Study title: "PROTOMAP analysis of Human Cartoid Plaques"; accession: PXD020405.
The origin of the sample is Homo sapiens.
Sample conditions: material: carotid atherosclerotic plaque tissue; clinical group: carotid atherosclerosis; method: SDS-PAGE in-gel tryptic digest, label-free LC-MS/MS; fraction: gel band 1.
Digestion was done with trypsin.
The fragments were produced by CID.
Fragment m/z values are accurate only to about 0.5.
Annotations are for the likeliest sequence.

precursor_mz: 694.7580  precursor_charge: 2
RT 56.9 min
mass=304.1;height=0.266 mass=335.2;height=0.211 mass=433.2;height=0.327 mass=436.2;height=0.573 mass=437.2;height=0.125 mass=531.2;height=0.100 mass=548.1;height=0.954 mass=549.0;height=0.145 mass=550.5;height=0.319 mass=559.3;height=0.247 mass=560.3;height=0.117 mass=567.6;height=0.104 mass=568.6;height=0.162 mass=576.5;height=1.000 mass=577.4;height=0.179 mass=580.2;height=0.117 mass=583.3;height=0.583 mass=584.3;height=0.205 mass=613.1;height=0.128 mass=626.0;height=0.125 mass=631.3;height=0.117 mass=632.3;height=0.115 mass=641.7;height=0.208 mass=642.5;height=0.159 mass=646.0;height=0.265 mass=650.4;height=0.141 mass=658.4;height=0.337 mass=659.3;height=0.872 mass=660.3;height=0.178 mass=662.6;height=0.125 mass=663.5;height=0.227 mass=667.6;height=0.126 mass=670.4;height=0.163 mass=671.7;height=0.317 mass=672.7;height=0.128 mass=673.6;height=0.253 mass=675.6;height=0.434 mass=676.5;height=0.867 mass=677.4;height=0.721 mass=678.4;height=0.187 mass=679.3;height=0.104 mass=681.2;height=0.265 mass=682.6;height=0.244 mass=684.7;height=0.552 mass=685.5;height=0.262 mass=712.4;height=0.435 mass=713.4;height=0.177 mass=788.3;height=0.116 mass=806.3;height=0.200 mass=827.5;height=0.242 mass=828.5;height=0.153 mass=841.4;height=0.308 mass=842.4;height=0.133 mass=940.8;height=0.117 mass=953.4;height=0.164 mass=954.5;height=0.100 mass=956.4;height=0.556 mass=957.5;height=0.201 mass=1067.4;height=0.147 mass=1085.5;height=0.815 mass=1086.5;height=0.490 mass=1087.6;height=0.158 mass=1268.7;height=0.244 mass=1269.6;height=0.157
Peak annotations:
  335.2 y2
  436.2 y3
  583.3 y4
  712.4 y5
  841.4 y6
  956.4 y7
  1085.5 y8
  304.1 b2
  433.2 b3
  806.3 b6
  953.4 b7
  1067.4 y8-H2O
  788.3 b6-H2O
  437.2 y3 isotope
  584.3 y4 isotope
  713.4 y5 isotope
  842.4 y6 isotope
  954.5 b7 isotope
  957.5 y7 isotope
  1086.5 y8 isotope
Match: C[Propionamide]EEDEEFTC[Carbamidomethyl]R
Confidence: favoured
Not ruled out: none
Precursor neutral mass: 1387.501 Da